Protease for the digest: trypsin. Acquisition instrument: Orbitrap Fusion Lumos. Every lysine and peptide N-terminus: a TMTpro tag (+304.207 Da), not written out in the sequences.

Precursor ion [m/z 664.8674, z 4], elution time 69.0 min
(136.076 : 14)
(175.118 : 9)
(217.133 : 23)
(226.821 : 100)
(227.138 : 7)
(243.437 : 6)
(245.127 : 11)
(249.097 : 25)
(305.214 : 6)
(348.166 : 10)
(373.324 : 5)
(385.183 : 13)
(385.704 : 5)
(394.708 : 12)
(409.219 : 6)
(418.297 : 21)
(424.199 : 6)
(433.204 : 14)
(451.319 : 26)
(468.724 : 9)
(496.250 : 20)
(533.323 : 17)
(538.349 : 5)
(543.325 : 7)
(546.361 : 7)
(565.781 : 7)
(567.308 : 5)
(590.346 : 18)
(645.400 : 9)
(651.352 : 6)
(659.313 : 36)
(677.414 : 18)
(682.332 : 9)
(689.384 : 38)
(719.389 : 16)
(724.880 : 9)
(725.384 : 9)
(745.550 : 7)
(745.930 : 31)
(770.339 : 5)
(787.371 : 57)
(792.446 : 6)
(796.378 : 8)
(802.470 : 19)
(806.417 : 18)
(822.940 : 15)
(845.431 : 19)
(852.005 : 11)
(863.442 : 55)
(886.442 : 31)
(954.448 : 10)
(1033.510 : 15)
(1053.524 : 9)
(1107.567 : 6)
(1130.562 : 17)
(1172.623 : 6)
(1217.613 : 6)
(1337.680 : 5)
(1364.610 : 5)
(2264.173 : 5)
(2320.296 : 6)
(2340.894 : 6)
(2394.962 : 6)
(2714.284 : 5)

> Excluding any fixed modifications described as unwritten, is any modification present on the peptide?
Yes (deamidation on N10).

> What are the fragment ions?
| m/z | ion |
|---|---|
| 175.118 | y1 |
| 305.214 | cleaved tag |
| 543.325 | y5 |
| 567.308 | b2 |
| 682.332 | b3 |
| 689.384 | y10²⁺ |
| 745.930 | y11²⁺ |
| 796.378 | b4 |
| 802.470 | y12²⁺ |
| 852.005 | y13²⁺ |
| 954.448 | b6 |
| 1053.524 | b7 |

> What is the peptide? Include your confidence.
FDDNSAVLIN(deam)ASKEPIGTR
How sure: fairly high, 90%

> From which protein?
Large ribosomal subunit protein uL14 (rplN, Q6MJ24), residues 79 to 97.